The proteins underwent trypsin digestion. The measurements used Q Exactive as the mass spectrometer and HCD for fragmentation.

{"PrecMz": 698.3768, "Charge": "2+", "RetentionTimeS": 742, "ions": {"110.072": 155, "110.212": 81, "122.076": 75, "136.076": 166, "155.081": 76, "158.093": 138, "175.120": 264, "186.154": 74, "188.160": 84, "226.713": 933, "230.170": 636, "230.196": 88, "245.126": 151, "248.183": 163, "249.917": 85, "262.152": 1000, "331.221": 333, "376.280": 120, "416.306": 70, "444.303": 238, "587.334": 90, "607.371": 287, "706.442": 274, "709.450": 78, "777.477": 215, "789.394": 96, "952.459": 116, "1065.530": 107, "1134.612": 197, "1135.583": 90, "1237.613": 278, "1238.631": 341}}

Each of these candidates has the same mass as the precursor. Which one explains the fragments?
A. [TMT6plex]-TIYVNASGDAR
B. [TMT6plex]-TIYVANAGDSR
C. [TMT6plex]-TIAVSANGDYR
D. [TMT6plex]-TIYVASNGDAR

(B)
Matched ions (b and y): 8 for A, 11 for B, 5 for C and 9 for D.

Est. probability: 0.90
Peak identities: 136.08 [imm Y] | 158.09 [y1-NH3] | 175.12 [y1] | 230.17 [cleaved tag] | 245.13 [y2-NH3] | 262.15 [y2] | 331.22 [b1] | 416.31 [a2] | 444.30 [b2] | 607.37 [b3] | 706.44 [b4] | 777.48 [b5] | 789.39 [y8] | 952.46 [y9] | 1065.53 [y10] | 1134.61 [b9]